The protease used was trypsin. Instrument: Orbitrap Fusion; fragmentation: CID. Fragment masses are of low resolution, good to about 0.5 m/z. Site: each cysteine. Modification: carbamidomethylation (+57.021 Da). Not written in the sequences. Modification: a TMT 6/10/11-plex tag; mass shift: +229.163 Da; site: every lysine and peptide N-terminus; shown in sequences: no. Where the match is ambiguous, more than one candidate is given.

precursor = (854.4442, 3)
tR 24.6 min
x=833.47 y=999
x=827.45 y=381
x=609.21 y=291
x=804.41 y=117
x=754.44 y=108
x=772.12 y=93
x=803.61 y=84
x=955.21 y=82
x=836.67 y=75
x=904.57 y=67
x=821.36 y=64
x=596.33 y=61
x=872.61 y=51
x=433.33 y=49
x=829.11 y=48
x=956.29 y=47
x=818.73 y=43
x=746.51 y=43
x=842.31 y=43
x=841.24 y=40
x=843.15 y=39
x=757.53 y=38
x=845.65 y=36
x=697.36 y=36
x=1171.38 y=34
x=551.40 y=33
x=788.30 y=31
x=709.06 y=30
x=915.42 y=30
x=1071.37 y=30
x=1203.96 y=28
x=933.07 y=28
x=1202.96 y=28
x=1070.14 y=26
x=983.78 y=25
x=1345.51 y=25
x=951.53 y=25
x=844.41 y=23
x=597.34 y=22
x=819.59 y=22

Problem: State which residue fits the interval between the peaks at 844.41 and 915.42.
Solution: The distance between the peaks is 71.01, which fits the residue mass of alanine (A), 71.04.

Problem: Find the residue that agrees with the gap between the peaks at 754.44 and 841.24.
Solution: The residue mass of serine (S) is 87.03, which matches the gap of 86.80.

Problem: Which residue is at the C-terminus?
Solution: It is lysine (K).

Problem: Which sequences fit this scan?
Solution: KTGVAGEDM[Oxidation]QDNSGTYGK
Estimated confidence: 99%
Other candidates: n/a

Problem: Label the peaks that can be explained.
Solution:
y2 433.33
b7²⁺ 551.40
y3 596.33
y3 M+1 597.34
b8²⁺ 609.21
y4 697.36
b10²⁺ 746.51
y5 754.44
b11²⁺ 803.61
b4-NH3 827.45
y6 841.24
b4 844.41
b13²⁺ 904.57
b5 915.42
b14²⁺ 933.07
y7 955.21
y7 M+1 956.29
y10 1345.51

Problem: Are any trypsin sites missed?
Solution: 1: after K1.

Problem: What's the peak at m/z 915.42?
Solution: The annotation at m/z 915.42 is b5, which stands for the first 5 residues (KTGVA), charge 1+.

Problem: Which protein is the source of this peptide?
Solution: Protein kinase C delta type (PRKCD, Q05655), residues 319 to 336.

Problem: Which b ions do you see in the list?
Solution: b4, b5, b7, b8, b10, b11, b13 and b14.